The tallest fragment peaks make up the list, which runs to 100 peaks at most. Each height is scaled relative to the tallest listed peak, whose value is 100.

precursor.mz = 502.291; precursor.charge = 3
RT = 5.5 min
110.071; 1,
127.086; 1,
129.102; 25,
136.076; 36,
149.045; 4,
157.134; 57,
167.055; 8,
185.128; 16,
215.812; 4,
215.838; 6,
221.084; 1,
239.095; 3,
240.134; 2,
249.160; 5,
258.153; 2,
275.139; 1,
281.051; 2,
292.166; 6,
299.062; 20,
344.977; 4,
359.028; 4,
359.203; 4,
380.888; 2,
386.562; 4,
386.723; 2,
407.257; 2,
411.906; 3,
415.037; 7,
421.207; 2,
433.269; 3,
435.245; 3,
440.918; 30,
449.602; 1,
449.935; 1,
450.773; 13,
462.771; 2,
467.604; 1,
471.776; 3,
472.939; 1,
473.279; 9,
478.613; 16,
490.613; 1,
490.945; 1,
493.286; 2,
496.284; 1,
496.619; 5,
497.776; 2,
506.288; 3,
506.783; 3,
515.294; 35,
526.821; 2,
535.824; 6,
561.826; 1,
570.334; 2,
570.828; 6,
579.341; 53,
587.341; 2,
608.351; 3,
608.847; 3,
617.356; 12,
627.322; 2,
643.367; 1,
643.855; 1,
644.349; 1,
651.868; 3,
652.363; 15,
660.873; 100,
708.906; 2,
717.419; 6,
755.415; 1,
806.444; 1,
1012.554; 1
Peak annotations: 359.203 [y3], 258.153 [y4++], 644.349 [y5], 386.723 [y6++], 450.773 [y7++], 515.294 [y8++], 579.341 [y9++], 386.562 [y9+++], 660.873 [y10++], 440.918 [y10+++], 717.419 [y11++], 478.613 [y11+++], 185.128 [b2], 627.322 [y5-NH3], 755.415 [y6-NH3], 1012.554 [y8-NH3], 506.288 [y8-H2O++], 506.783 [y8-NH3++], 570.334 [y9-H2O++], 570.828 [y9-NH3++], 651.868 [y10-H2O++], 652.363 [y10-NH3++], 708.906 [y11-NH3++], 157.134 [a2], 496.284 [parent-H2O+++], 496.619 [parent-NH3+++], 292.166 [YK internal], 421.207 [YKE internal], 136.076 [immonium Y]
Ranking: {"ALYKEKKERPRS": 0.99}
Modifications: none; Chemical formula: C66H113N21O19; Calculated monoisotopic mass: 1503.8522 Da; Backbone bonds with an ion: 9 of 11; Source protein: Small ribosomal subunit protein uS12 (HERILL_LOCUS11111, A0A7R8UWN8); Residues: 132-143

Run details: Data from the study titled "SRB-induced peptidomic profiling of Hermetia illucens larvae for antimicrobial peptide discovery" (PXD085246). Sample source (organism): Hermetia illucens. The study looks for antimicrobial peptides that black soldier fly larvae make when challenged with the sulfate-reducing bacterium Desulfovibrio vulgaris. Fifth-instar larvae injected with D. vulgaris were compared with untreated control larvae by peptidomics, and upregulated peptides were screened as antimicrobial candidates. The sample: material: whole larvae; time: fifth-instar larvae, 24 h after challenge; treatment: untreated control; extract: 8 M urea lysate, ultrafiltration filtrate (peptides). Digestion enzyme: none used. Acquired on Q Exactive HF-X with HCD.